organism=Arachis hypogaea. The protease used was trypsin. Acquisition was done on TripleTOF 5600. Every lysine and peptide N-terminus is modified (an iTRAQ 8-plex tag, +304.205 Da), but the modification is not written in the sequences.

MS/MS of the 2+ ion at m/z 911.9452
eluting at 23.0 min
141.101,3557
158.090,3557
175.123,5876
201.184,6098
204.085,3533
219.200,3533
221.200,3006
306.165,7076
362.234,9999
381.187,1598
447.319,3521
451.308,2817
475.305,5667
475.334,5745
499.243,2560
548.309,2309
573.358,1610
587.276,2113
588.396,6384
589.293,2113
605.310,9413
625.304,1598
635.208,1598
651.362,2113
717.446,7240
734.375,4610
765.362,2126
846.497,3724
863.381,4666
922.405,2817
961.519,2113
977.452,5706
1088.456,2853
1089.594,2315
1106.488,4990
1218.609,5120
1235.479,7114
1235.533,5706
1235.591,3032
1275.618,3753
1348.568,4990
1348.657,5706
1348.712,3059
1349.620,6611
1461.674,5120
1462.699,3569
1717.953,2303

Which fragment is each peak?
ion	m/z
b1	362.234
y5	605.310
b4	717.446
y2	306.165
b3	588.396
y8	977.452
y10	1235.533
b8	1218.609
y12	1461.674
y9	1106.488
y7	863.381
b9	1275.618
b5	846.497
y1-NH3	158.090
a2	447.319
y9-H2O	1088.456
b7	1089.594

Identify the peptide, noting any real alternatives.
GIIEENEEGLEMR
Assignment confidence: 99%

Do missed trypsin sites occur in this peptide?
No, none.

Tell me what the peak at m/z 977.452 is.
The peak at m/z 977.452 is y8: the last 8 residues (NEEGLEMR), charge 1+.

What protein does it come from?
Glycosyltransferase (Ahy_A02g009525, A0A445EHA2), residues 475 to 487.

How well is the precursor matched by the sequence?
Theoretical m/z 911.9615; mass error -17.9 ppm.